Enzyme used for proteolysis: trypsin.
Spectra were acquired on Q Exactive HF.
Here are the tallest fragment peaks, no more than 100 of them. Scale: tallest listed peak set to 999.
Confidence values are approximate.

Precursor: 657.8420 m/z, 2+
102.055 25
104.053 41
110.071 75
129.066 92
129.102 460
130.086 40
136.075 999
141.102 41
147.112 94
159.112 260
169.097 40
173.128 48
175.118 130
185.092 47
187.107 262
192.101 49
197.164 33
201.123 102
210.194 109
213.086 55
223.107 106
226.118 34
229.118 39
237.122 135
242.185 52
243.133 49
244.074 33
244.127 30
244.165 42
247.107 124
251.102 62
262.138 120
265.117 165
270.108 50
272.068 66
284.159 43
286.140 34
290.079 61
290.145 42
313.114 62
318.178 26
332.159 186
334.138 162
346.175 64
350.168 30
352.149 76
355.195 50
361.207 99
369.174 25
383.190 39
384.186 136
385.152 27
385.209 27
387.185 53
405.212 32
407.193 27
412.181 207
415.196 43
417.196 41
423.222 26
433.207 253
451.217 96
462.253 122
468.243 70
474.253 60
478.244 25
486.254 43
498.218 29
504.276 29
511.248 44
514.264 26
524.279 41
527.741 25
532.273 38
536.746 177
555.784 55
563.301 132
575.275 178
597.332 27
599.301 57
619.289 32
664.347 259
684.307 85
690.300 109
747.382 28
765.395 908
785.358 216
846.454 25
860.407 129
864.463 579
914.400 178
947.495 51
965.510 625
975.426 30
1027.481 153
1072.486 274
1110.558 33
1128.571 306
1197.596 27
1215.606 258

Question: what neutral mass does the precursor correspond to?
Neutral mass: 1313.669 Da; formula: (m/z − 1.00728) × 2.

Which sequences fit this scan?
VSYTVTTTTVDK - 0.99

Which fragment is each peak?
- 147.112: y1
- 262.138: y2
- 361.207: y3
- 462.253: y4
- 563.301: y5
- 664.347: y6
- 765.395: y7
- 864.463: y8
- 965.510: y9
- 1128.571: y10
- 1215.606: y11
- 187.107: b2
- 350.168: b3
- 451.217: b4
- 129.102: y1-18
- 130.086: y1-17
- 244.127: y2-18
- 747.382: y7-18
- 846.454: y8-18
- 947.495: y9-18
- 474.253: y9-18^2
- 1110.558: y10-18
- 555.784: y10-18^2
- 1197.596: y11-18
- 599.301: y11-18^2
- 169.097: b2-18
- 332.159: b3-18
- 433.207: b4-18
- 532.273: b5-18
- 159.112: a2
- 423.222: a4
- 173.128: int TV-28
- 201.123: int TV
- 223.107: int SY-28
- 237.122: int YT-28
- 247.107: int YT-18
- 251.102: int SY
- 265.117: int YT
- 334.138: int SYT-18
- 352.149: int SYT
- 417.196: int TTVD
- 136.075: imm(Y)

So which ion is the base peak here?
The peak at m/z 136.075 is the ion imm(Y), which here means the immonium ion of tyrosine.